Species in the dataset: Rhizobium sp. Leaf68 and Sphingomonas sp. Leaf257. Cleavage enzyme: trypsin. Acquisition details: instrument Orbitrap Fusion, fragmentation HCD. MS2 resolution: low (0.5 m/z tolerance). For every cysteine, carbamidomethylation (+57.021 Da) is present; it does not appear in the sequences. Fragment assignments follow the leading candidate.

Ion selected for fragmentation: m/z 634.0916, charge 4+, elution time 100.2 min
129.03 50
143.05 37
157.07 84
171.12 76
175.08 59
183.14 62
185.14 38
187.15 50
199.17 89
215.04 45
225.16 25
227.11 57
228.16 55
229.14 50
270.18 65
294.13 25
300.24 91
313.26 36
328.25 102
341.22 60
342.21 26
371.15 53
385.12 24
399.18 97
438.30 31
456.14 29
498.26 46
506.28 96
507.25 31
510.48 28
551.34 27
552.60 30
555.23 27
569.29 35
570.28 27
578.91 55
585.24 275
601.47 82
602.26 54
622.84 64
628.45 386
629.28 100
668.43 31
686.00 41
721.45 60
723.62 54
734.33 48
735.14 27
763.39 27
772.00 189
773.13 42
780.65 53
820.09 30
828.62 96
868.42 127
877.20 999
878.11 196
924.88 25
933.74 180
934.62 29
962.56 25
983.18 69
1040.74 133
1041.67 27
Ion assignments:
  175.08 y1 +R
  506.28 y4 +AME
  734.33 y6 +LD
  962.56 y8 +ID
  628.45 y10 2+ +HR
  686.00 y11 2+ +D
  721.45 y12 2+ +A
  772.00 y13 2+ +T
  828.62 y14 2+ +L
  877.20 y15 2+ +P
  585.24 y15 3+
  933.74 y16 2+ +L
  983.18 y17 2+ +V
  1040.74 y18 2+ +D
  171.12 b2 +LG
  270.18 b3 +V
  341.22 b4 +A
  569.29 b6 +ID
  668.43 b7 +V
  157.07 y1-H2O
  551.34 b6-H2O
  143.05 a2
  313.26 a4
  868.42 y15-NH3 2+ or y15-H2O 2+
  507.25 y4 M+1
  735.14 y6 M+1
Top hit: LGVAIDVLPLTADHRIDLDAMER 0.99
Modifications: none | Chemical formula: C110H185N31O35S | Monoisotopic mass: 2532.3370 Da | Precursor mass error: +0.1 ppm | Share of listed intensity explained: 62% | Cleavages seen: 16 of 22 | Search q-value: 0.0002 | Order taken from the database: L1-G2, H14-R15, I16-D17, L18-D19, A20-E22